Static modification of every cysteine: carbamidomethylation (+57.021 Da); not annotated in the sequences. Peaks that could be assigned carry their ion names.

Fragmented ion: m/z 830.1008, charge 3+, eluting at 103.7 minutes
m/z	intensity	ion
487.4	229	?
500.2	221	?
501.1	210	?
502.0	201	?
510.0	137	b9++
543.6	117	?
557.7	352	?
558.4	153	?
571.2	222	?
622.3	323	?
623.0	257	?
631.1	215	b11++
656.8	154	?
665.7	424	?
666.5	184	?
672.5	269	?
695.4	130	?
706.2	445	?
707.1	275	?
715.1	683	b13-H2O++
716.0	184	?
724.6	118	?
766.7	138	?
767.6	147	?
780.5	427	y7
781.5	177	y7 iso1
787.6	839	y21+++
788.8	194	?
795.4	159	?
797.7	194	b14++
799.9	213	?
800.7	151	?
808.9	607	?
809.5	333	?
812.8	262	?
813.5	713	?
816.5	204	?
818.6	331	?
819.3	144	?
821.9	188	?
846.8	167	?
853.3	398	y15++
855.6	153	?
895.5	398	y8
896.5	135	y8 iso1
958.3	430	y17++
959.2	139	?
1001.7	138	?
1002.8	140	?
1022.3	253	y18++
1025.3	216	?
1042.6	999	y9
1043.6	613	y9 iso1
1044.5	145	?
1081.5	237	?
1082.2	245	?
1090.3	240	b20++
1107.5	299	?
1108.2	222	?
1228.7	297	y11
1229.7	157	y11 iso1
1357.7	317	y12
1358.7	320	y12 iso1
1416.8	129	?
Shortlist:
- QFGIKPIPHIESVFDGGENIYK (confident)
Mods: none
Error: +0.3 ppm
Matched intensity: 41%
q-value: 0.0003
From protein: 5-amino-6-(5-phospho-D-ribitylamino)uracil phosphatase YwtE (ywtE, P96741)
Residues: 146-167
Order not fixed by the main ion series: F2-I4, P6-I7, P8-H9, S12-V13, G16-I20, Y21-K22

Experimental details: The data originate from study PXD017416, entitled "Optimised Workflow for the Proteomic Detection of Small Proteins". The sample originates from Bacillus subtilis subsp. subtilis str. 168. Recorded for this sample: strain: 168 trp+; material: cells; extract: Lys-C digest; method: LTQ Orbitrap Elite, CID. How were the ions fragmented? By CID. Fragment tolerance: 0.5 m/z.